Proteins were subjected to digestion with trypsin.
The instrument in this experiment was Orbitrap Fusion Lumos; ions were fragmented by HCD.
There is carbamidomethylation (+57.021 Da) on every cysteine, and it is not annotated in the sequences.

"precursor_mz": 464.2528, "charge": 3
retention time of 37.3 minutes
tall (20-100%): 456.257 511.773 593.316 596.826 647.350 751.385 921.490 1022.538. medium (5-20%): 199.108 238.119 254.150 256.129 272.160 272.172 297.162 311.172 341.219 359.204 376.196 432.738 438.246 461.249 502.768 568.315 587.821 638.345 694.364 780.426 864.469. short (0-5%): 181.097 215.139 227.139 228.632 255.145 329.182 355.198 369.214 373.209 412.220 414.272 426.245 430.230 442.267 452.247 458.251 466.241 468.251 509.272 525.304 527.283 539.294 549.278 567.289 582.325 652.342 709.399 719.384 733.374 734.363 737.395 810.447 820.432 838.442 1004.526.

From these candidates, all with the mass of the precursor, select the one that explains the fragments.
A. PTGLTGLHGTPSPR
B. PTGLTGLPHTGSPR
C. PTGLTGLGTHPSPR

The answer is C. For the b and y ions, the match counts are 20 for A, 17 for B and 23 for C.

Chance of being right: 99%
Ion assignments:
y4	456.26
y7	751.39
y10++	511.77
y9	921.49
y13++	647.35
y12++	596.83
y10	1022.54
y5	593.32
y9++	461.25
b2	199.11
y8	864.47
y6	694.36
b3	256.13
y5++	297.16
a4	341.22
b3-H2O	238.12
y13-H2O++	638.35
TGL internal	272.16
y10-H2O++	502.77
y11++	568.32
y7++	376.20
y8++	432.74
y12-H2O++	587.82
y4-H2O	438.25
y3	359.20
b9-H2O	780.43
y2	272.17
TGL-H2O internal	254.15
y2-NH3	255.15
GLTG internal	329.18
y4++	228.63
b4	369.21
b5-H2O	452.25
b2-H2O	181.10
TGLT internal	373.21
y7-H2O	733.37
b6	527.28
y10-H2O	1004.53
b6-H2O	509.27
y7-NH3	734.36
LT internal	215.14
b10++	468.25
parent-H2O+++	458.25